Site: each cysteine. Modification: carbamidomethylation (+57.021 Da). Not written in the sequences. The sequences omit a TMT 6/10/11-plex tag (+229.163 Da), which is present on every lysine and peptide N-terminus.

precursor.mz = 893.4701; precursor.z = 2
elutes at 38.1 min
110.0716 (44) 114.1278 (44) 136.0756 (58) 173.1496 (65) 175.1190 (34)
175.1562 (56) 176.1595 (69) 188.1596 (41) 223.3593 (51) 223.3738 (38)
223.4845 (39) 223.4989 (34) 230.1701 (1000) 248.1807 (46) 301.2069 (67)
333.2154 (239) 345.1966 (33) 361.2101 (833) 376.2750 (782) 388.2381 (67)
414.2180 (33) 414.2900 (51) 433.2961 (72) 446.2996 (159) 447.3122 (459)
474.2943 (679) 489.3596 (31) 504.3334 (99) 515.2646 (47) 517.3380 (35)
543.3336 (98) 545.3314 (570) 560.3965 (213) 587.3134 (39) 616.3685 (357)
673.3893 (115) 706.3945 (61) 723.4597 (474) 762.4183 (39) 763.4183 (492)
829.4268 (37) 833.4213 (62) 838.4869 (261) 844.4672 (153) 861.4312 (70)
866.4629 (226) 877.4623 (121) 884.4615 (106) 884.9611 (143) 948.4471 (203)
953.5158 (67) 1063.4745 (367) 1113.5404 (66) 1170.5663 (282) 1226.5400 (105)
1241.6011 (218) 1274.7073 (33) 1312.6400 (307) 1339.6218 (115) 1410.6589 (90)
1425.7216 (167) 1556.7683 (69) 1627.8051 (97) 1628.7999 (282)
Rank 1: MIAAGCDDYLAK (prob. 99%)
Molecular formula: C72[13C]8H130N16[15N]2O23S2
Theoretical neutral mass: 1784.9207 Da
Precursor error: +2.8 ppm
Bonds covered: 11 of 11
Observed mass: 1784.926 Da
Assigned peaks:
110.0716 (44) [unassigned] 114.1278 (44) [unassigned] 136.0756 (58) [Y immonium] 173.1496 (65) [unassigned] 175.1190 (34) [unassigned]
175.1562 (56) [unassigned] 176.1595 (69) [unassigned] 188.1596 (41) [unassigned] 223.3593 (51) [unassigned] 223.3738 (38) [unassigned]
223.4845 (39) [unassigned] 223.4989 (34) [unassigned] 230.1701 (1000) [cleaved tag] 248.1807 (46) [unassigned] 301.2069 (67) [unassigned]
333.2154 (239) [a1] 345.1966 (33) [unassigned] 361.2101 (833) [b1] 376.2750 (782) [y1] 388.2381 (67) [unassigned]
414.2180 (33) [unassigned] 414.2900 (51) [unassigned] 433.2961 (72) [unassigned] 446.2996 (159) [a2] 447.3122 (459) [y2]
474.2943 (679) [b2] 489.3596 (31) [unassigned] 504.3334 (99) [unassigned] 515.2646 (47) [unassigned] 517.3380 (35) [a3]
543.3336 (98) [unassigned] 545.3314 (570) [b3] 560.3965 (213) [y3] 587.3134 (39) [unassigned] 616.3685 (357) [b4]
673.3893 (115) [b5] 706.3945 (61) [unassigned] 723.4597 (474) [y4] 762.4183 (39) [unassigned] 763.4183 (492) [unassigned]
829.4268 (37) [unassigned] 833.4213 (62) [b6] 838.4869 (261) [y5] 844.4672 (153) [unassigned] 861.4312 (70) [unassigned]
866.4629 (226) [unassigned] 877.4623 (121) [unassigned] 884.4615 (106) [precursor-H2O++] 884.9611 (143) [precursor-NH3++] 948.4471 (203) [b7]
953.5158 (67) [y6] 1063.4745 (367) [b8] 1113.5404 (66) [y7] 1170.5663 (282) [y8] 1226.5400 (105) [b9]
1241.6011 (218) [y9] 1274.7073 (33) [unassigned] 1312.6400 (307) [y10] 1339.6218 (115) [b10] 1410.6589 (90) [b11]
1425.7216 (167) [y11] 1556.7683 (69) [unassigned] 1627.8051 (97) [unassigned] 1628.7999 (282) [unassigned]

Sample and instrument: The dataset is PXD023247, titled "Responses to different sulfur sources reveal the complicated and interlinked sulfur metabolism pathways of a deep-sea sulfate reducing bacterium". Species of origin: Oceanidesulfovibrio marinus. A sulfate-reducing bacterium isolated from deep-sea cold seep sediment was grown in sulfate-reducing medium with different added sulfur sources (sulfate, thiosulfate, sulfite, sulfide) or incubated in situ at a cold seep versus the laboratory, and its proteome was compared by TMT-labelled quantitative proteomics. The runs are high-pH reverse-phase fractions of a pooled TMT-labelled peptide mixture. Experimental condition: run type: fraction series; strain: CS1; material: cells. For digestion, trypsin was used. Instrument: Q Exactive Plus, HCD.